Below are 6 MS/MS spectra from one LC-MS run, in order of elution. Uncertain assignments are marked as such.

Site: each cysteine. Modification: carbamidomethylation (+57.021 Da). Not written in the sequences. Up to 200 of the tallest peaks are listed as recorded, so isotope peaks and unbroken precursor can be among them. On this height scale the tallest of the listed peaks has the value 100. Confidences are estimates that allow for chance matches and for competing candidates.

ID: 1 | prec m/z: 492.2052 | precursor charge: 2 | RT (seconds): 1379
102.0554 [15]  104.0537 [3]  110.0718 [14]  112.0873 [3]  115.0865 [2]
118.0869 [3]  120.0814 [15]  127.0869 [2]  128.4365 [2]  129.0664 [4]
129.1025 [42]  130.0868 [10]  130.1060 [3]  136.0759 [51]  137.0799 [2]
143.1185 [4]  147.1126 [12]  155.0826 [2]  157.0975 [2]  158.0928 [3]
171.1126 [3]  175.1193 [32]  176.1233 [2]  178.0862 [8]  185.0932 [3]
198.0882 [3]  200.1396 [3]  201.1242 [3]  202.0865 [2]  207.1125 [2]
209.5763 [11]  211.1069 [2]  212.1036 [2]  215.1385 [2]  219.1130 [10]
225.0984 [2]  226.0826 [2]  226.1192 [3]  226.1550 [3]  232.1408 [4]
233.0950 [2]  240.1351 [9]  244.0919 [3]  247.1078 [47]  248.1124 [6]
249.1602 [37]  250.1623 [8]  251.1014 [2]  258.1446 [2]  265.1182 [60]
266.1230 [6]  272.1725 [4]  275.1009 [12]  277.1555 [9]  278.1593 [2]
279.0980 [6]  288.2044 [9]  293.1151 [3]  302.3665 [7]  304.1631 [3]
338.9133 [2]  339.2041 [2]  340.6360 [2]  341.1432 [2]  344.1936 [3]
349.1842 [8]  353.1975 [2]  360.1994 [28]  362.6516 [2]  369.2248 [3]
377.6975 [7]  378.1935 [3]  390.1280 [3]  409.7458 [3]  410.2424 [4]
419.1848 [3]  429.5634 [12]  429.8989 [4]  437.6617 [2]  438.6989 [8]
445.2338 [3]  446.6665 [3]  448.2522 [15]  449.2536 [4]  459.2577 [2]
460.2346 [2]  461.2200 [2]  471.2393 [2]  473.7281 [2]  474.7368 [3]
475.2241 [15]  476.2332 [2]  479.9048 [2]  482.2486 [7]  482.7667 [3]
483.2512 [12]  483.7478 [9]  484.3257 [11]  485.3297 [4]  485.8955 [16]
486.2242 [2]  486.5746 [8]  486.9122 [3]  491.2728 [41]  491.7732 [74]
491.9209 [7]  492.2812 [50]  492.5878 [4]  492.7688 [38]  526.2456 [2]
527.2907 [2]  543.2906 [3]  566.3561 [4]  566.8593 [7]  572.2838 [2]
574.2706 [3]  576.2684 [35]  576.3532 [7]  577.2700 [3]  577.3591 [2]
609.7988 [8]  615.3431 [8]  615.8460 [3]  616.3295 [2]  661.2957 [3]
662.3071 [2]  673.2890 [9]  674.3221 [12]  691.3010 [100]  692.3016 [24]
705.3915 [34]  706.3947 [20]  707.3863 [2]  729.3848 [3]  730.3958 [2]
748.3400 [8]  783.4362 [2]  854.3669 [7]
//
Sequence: [Acetyl]-SYDTDQGR
Conf.: 99%
Could also be: n/a
Mods: acetylation on the N-terminus
Source protein: Ketosamine-3-kinase (FN3KRP, Q9HA64)
Observed mass: 982.396 Da
Ion assignments: {"102.0554": "a1", "112.0873": "R-17 immonium", "136.0759": "Y immonium", "137.0799": "Y immonium M+1", "158.0928": "y1-17", "175.1193": "y1", "176.1233": "y1 M+1", "232.1408": "y2", "265.1182": "a2", "266.1230": "a2 M+1", "275.1009": "b2-18", "293.1151": "b2", "360.1994": "y3", "390.1280": "b3-18", "475.2241": "y4", "576.2684": "y5", "577.2700": "y5 M+1", "673.2890": "y6-18", "691.3010": "y6", "692.3016": "y6 M+1", "854.3669": "y7"}

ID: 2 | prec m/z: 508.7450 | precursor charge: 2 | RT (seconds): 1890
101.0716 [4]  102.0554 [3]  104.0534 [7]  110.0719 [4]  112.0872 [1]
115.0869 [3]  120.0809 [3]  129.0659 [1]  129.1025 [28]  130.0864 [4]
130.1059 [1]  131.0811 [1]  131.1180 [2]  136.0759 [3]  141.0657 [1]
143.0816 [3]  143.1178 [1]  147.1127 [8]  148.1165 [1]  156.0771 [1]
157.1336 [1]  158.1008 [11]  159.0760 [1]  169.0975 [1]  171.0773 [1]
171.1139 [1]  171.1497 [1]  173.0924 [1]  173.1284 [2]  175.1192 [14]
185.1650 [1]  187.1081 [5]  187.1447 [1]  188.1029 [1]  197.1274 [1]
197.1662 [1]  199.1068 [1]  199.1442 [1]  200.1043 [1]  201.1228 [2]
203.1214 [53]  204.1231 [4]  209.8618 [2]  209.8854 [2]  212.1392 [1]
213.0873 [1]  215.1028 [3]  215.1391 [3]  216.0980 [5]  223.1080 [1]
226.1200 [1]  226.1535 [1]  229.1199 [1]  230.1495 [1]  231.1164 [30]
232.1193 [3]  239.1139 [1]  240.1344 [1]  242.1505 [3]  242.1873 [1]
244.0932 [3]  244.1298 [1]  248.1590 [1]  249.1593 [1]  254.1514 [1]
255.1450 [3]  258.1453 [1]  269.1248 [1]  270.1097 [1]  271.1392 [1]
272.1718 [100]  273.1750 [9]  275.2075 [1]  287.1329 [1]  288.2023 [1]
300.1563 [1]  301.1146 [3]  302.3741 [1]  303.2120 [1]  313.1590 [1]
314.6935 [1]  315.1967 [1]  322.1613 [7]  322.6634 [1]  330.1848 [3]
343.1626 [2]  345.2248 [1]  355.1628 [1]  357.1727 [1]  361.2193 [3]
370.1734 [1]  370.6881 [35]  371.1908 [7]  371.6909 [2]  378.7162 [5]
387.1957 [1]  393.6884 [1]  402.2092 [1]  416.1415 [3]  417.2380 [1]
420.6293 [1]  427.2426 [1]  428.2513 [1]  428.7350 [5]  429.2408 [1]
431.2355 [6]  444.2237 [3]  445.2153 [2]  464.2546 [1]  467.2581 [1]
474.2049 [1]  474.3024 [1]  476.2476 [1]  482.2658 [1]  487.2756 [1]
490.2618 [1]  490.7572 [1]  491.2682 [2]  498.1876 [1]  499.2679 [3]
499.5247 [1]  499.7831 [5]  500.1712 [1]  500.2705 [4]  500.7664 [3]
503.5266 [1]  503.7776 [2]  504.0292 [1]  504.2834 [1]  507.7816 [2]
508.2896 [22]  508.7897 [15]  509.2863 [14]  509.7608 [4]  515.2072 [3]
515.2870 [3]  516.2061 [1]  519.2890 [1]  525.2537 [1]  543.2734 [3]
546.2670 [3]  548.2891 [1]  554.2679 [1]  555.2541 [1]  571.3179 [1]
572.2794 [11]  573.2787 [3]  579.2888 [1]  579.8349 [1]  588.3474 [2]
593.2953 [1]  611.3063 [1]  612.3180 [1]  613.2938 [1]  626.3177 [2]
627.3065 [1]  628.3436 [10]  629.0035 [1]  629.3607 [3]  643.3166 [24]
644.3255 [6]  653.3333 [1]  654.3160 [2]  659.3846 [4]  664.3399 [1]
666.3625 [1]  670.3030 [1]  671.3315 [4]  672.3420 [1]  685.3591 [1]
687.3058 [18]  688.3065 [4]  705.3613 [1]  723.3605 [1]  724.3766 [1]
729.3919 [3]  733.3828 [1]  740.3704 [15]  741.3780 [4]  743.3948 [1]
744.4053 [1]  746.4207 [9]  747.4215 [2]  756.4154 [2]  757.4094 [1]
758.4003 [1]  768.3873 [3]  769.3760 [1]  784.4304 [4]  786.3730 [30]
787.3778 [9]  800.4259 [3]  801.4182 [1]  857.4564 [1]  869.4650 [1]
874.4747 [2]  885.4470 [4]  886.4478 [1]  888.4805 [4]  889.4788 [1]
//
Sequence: MVVDQGDPR
Conf.: 99%
Could also be: n/a
Mods: none
Source protein: Serine/threonine-protein kinase PAK 6 (PAK6, Q9NQU5)
Observed mass: 1015.475 Da
Ion assignments: {"101.0716": "Q immonium", "104.0534": "M immonium", "112.0872": "R-17 immonium", "171.1497": "internal VV-28", "175.1192": "y1", "187.1081": "internal VD-28", "199.1442": "internal VV", "203.1214": "a2", "204.1231": "a2 M+1", "213.0873": "internal DP", "215.1028": "internal VD", "216.0980": "internal DQ-28", "231.1164": "b2", "232.1193": "b2 M+1", "244.0932": "internal DQ", "255.1450": "y2-17", "270.1097": "internal GDP", "272.1718": "y2", "273.1750": "y2 M+1", "301.1146": "internal DQG", "330.1848": "b3", "343.1626": "internal VDQ", "370.1734": "y3-17", "387.1957": "y3", "393.6884": "y7^2", "416.1415": "internal DQGD", "444.2237": "y4", "445.2153": "b4", "554.2679": "y5-18", "572.2794": "y5", "573.2787": "y5 M+1", "687.3058": "y6", "688.3065": "y6 M+1", "786.3730": "y7", "787.3778": "y7 M+1", "885.4470": "y8", "886.4478": "y8 M+1"}

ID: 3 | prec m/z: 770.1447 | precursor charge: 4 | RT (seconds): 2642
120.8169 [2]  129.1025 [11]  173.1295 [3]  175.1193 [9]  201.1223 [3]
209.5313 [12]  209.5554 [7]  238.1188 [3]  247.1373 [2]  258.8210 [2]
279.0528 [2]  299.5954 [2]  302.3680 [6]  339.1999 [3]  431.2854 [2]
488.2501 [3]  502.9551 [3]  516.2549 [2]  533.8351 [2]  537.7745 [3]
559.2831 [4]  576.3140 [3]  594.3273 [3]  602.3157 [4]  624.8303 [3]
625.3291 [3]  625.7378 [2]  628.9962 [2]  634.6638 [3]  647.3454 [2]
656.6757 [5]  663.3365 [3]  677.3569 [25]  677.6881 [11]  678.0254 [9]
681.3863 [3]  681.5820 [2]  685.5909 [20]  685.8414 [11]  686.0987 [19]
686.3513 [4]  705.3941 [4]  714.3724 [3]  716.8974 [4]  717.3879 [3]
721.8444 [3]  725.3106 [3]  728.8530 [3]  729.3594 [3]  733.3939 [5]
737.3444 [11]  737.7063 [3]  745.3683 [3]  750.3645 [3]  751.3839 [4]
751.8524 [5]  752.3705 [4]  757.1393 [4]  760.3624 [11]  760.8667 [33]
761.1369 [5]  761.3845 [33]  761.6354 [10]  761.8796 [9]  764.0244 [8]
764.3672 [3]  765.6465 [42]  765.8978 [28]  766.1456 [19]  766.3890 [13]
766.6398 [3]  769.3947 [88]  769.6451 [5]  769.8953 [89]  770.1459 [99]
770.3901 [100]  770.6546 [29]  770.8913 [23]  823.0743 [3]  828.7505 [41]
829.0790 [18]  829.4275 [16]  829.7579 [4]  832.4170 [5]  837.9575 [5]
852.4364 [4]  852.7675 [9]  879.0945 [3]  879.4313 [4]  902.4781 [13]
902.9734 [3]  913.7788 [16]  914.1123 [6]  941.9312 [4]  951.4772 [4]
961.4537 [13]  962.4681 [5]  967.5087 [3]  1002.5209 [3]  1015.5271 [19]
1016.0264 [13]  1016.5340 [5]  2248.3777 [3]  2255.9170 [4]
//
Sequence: QPLPSAPENNPEEELASKQKNEESKKR
Conf.: 90%
Could also be: n/a
Mods: none
Source protein: Aurora kinase A (AURKA, O14965)
Observed mass: 3076.550 Da
Ion assignments: {"175.1193": "y1", "339.1999": "b3", "576.3140": "b6-18", "594.3273": "b6", "677.3569": "y17^3", "677.6881": "y17^3 M+1", "678.0254": "y17^3 M+2", "681.3863": "y11^2", "685.5909": "y24^4", "685.8414": "y24^4 M+1", "686.0987": "y24^4 M+2", "686.3513": "y24^4 M+3", "716.8974": "y12^2", "765.6465": "precursor-18^4", "765.8978": "precursor-17^4", "766.1456": "precursor-17^4 M+1", "770.1459": "precursor^4", "770.3901": "precursor^4 M+1", "828.7505": "y21^3", "829.0790": "y21^3 M+1", "837.9575": "y14^2", "852.4364": "y22^3", "852.7675": "y22^3 M+1", "902.4781": "y15^2", "902.9734": "y15^2 M+1", "913.7788": "y24^3", "914.1123": "y24^3 M+1", "951.4772": "y25^3", "1015.5271": "y17^2", "1016.0264": "y17^2 M+1", "1016.5340": "y17^2 M+2"}

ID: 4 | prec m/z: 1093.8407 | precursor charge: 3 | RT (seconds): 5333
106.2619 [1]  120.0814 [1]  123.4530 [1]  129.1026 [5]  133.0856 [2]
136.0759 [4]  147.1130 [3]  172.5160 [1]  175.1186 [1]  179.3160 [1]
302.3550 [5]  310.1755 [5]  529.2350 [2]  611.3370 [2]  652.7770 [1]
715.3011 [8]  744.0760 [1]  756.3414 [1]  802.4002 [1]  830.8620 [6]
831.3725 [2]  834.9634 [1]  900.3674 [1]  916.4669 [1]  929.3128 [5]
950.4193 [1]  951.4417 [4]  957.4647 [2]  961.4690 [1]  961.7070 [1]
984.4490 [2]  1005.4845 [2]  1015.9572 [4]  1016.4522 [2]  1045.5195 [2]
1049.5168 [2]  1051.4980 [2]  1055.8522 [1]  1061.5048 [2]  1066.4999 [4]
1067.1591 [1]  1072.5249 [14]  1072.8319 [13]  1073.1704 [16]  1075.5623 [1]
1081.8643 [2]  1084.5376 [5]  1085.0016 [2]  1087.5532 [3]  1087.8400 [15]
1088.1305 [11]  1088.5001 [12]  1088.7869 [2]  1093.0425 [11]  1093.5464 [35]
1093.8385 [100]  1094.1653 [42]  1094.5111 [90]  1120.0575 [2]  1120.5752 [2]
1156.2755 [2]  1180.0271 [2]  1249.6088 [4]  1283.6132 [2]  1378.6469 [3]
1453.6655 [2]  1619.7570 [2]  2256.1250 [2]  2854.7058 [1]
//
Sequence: ERQDADGQM[Oxidation]KELQDQLEAEQYFSTLYK
Conf.: 90%
Could also be: n/a
Mods: oxidation on M9
Source protein: Rho-associated protein kinase 2 (ROCK2, O75116)
Observed mass: 3278.500 Da
Ion assignments: {"120.0814": "F immonium", "129.1026": "y1-18", "136.0759": "Y immonium", "147.1130": "y1", "310.1755": "y2", "529.2350": "b4", "611.3370": "y5", "652.7770": "b11^2", "715.3011": "b6", "830.8620": "b14^2", "900.3674": "b8", "951.4417": "b16^2", "1015.9572": "b17^2", "1016.4522": "b17^2 M+1", "1049.5168": "y8", "1087.8400": "precursor-18^3", "1093.8385": "precursor^3", "1094.1653": "precursor^3 M+1", "1180.0271": "b20^2", "1249.6088": "y10", "1378.6469": "y11"}

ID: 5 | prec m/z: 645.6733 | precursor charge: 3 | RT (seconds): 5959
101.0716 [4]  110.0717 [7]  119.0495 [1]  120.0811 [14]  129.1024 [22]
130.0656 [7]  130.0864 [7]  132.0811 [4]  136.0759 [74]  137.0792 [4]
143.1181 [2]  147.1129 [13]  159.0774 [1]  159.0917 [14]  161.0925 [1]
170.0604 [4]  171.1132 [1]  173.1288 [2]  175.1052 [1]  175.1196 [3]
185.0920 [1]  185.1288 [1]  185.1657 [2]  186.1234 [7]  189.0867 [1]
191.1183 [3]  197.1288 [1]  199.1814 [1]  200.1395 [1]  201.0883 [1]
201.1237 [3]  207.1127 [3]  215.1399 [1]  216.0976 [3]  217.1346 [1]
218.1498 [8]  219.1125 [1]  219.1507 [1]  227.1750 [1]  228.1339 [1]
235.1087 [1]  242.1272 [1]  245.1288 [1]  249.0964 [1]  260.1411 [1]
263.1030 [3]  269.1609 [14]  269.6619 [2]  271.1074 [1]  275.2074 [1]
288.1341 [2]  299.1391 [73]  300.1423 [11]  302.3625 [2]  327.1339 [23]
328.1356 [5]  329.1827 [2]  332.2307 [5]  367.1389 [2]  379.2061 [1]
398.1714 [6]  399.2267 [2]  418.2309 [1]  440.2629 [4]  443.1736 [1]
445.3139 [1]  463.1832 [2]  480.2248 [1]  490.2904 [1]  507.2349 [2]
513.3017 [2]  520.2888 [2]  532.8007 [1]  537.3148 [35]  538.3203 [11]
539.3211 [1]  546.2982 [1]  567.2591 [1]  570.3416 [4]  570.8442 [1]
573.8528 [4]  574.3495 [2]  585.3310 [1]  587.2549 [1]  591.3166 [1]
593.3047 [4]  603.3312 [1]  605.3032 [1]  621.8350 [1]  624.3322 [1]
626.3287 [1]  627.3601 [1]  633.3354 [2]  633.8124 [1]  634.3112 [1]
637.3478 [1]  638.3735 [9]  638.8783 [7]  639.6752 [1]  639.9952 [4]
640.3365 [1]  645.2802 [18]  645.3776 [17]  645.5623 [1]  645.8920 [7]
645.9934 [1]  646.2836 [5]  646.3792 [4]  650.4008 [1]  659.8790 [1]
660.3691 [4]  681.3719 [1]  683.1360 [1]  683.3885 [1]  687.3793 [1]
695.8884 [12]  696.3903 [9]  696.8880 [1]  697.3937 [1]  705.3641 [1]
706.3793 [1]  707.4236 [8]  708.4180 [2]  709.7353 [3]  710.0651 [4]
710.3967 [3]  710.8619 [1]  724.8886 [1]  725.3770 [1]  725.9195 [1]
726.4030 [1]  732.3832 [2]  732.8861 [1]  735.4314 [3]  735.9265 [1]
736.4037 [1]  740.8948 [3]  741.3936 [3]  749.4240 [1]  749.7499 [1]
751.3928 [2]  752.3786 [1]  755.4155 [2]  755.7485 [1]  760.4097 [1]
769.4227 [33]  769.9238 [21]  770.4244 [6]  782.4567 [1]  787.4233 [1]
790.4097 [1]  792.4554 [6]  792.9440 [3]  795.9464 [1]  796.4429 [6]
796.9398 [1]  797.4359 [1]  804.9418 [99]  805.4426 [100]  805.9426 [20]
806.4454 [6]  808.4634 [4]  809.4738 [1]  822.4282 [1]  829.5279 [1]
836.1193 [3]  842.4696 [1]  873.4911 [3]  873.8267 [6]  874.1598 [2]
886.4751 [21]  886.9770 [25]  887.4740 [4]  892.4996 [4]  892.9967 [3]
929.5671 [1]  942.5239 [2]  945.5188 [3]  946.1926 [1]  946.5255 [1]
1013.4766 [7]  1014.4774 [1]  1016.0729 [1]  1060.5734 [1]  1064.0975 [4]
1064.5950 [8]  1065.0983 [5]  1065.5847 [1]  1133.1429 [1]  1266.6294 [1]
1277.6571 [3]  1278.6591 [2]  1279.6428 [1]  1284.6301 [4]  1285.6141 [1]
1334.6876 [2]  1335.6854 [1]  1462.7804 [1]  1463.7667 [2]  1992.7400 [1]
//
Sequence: YYAFDEAFVREVLGKK
Conf.: 99%
Could also be: n/a
Mods: none
Source protein: Acidic fibroblast growth factor intracellular-binding protein (FIBP, O43427)
Observed mass: 1933.998 Da
Ion assignments: {"120.0811": "F immonium", "129.1024": "y1-18", "130.0864": "y1-17", "136.0759": "Y immonium", "137.0792": "Y immonium M+1", "143.1181": "internal LG-28", "147.1129": "y1", "171.1132": "internal LG", "186.1234": "internal GK", "191.1183": "internal AF-28", "201.0883": "internal EA", "207.1127": "internal YA-28", "219.1125": "internal AF", "235.1087": "internal YA", "263.1030": "internal FD", "275.2074": "y2", "299.1391": "a2", "300.1423": "a2 M+1", "327.1339": "b2", "328.1356": "b2 M+1", "332.2307": "y3", "398.1714": "b3", "399.2267": "internal EVLG", "445.3139": "y4", "463.1832": "internal AFDE", "573.8528": "y10^2", "574.3495": "y10^2 M+1", "591.3166": "y15^3", "638.3735": "y11^2", "638.8783": "y11^2 M+1", "639.6752": "precursor-18^3", "639.9952": "precursor-17^3", "687.3793": "y12-17^2", "695.8884": "y12^2", "696.3903": "y12^2 M+1", "696.8880": "y12^2 M+2", "697.3937": "y12^2 M+3", "769.4227": "y13^2", "769.9238": "y13^2 M+1", "770.4244": "y13^2 M+2", "804.9418": "y14^2", "805.4426": "y14^2 M+1", "805.9426": "y14^2 M+2", "806.4454": "y14^2 M+3", "829.5279": "y7", "886.4751": "y15^2", "886.9770": "y15^2 M+1", "887.4740": "y15^2 M+2"}

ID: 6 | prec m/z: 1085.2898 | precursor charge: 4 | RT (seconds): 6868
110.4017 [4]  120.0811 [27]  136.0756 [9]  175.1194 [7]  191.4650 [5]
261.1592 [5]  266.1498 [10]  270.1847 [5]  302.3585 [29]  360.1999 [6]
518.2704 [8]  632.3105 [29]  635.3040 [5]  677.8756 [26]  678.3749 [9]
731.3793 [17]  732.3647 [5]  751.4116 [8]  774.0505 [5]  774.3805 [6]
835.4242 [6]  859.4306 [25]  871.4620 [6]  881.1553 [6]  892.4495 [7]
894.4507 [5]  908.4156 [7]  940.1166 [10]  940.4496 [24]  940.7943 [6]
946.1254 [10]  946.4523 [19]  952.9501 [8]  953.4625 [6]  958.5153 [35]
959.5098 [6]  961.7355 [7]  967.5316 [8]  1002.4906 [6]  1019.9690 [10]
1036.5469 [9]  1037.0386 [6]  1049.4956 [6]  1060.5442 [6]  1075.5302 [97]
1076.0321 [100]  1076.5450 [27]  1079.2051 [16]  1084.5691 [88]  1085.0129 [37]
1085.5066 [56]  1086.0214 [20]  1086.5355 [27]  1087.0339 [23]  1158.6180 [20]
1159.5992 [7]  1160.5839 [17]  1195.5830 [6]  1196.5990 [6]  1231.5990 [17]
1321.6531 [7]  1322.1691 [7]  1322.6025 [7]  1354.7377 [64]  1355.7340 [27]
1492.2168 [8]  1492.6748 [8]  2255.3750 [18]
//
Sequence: QYTLEEFLDKNDHSLAPAVFAASSNSFPVSIVQVNSAGQR picked at isotope +1
Conf.: 50%
Could also be: QYTLEEFLDKNDHSLAPAVFAASSN[Deamidated]SFPVSIVQVNSAGQR [30%]; QYTLEEFLDKN[Deamidated]DHSLAPAVFAASSNSFPVSIVQVNSAGQR [5%]
Source protein: Citron Rho-interacting kinase (CIT, O14578)
Observed mass: 4337.130 Da (M+1 peak)
Ion assignments (top candidate): {"120.0811": "F immonium", "136.0756": "Y immonium", "175.1194": "y1", "261.1592": "internal FL", "360.1999": "y3", "518.2704": "y5", "632.3105": "y6", "635.3040": "b5", "677.8756": "y13^2", "678.3749": "y13^2 M+1", "731.3793": "y7", "751.4116": "y14^2", "859.4306": "y8", "908.4156": "b15-18^2", "946.1254": "b26^3", "946.4523": "b26^3 M+1", "952.9501": "b16^2", "958.5153": "y9", "1158.6180": "y11", "1159.5992": "y23-18^2", "1195.5830": "b21^2", "1354.7377": "y13", "1355.7340": "y13 M+1", "1492.2168": "b27^2"}

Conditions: Sample species: Homo sapiens. Sample conditions: material: cultured breast cancer cells. The proteins underwent trypsin digestion. MS2 fragmentation method: HCD.